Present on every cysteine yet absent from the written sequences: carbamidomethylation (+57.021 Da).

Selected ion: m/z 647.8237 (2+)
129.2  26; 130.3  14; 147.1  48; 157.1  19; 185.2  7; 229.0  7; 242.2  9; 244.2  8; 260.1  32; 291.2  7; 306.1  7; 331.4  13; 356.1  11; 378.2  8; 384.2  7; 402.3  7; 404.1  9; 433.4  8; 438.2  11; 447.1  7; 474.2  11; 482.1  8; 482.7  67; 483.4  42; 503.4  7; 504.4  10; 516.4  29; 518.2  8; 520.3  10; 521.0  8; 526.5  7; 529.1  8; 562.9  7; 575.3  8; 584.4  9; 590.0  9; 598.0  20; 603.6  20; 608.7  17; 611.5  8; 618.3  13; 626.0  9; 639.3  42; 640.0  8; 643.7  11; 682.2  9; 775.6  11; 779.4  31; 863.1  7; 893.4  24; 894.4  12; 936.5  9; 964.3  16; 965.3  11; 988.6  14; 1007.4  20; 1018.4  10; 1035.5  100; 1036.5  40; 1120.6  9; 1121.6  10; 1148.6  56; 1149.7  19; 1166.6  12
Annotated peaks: 129.2: a1, 147.1: y1, 242.2: y2-H2O, 260.1: y2, 331.4: y3, 384.2: y4-H2O, 402.3: y4, 482.7: b9++, 503.4: b4-NH3, 516.4: y5, 520.3: b4, 639.3: p-H2O++, 775.6: y8, 779.4: b7, 893.4: b8, 894.4: b8 13C, 936.5: a9, 964.3: b9, 965.3: b9 13C, 1018.4: b10-NH3, 1035.5: b10, 1036.5: b10 13C, 1120.6: y11-H2O or a11, 1121.6: y11-NH3, 1148.6: b11, 1149.7: b11 13C
Peptide call: RYAESGDNAALK - 0.99
Modified residues: none | Chemical formula: C54H87N17O20 | Precursor error: +1.2 ppm | Bond coverage: 6 of 11 | Protein: DUF305 domain-containing protein (BK022_13360, A0A1S1P4R1) | Precursor neutral mass: 1293.633 Da

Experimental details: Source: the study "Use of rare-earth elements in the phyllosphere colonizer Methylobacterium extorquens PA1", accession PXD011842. The sample was prepared from Methylorubrum extorquens PA1. The sample: strain: PA1; material: bacterial cells; setting: in planta (Arabidopsis thaliana phyllosphere). Protein cleavage by trypsin. Fragmentation: HCD; instrument: Orbitrap Fusion. Fragment tolerance: 0.5 m/z.